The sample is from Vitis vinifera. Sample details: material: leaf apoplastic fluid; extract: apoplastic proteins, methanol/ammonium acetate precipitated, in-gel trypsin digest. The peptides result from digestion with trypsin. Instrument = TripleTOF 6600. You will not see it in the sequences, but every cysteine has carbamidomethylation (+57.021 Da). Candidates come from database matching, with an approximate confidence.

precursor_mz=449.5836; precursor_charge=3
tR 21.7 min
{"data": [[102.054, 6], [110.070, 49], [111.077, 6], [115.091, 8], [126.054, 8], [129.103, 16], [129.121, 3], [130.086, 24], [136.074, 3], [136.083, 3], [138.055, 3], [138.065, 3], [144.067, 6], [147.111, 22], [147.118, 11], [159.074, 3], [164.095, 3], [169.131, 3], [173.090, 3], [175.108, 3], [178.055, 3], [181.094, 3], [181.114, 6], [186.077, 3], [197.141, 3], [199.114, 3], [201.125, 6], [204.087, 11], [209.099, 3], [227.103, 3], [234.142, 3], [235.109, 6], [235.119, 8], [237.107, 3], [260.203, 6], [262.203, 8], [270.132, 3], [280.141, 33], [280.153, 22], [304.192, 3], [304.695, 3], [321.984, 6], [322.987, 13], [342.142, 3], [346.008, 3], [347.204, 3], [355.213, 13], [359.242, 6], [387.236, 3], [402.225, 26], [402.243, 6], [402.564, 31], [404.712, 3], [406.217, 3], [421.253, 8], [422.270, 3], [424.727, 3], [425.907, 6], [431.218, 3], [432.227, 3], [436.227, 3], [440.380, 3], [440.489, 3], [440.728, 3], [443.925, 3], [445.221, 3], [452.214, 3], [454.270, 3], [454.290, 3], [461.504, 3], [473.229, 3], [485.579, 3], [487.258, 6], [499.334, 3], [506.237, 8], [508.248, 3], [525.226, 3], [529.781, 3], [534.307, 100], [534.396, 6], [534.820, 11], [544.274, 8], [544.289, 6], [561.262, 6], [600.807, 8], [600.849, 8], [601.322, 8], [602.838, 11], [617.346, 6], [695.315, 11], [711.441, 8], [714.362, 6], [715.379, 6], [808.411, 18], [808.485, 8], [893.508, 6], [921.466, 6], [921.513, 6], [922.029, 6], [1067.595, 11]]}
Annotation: y1 (147.11), y2 (260.20), y5 (499.33), y7(2+) (421.25), y9 (1067.60), y9(2+) (534.31), y10(2+) (602.84), y10(3+) (402.23), y11(3+) (425.91), b3 (280.14), b5 (506.24), b7(2+) (424.73), b8(2+) (473.23), b10(2+) (544.27), b11(2+) (600.81), y1-H2O (129.10), y1-NH3 (130.09), a2 (115.09), imm E (102.05), imm H (110.07), y10(3+)+i (402.56)
Candidate: AAHPEWRPAAIK (high)
Mods: none
Monoisotopic mass: 1345.7255 Da
Precursor mass error: +2.6 ppm
Share of listed intensity explained: 49%
Bond coverage: 8 of 11
Order not shown by the fragments: P4-E5, W6-R7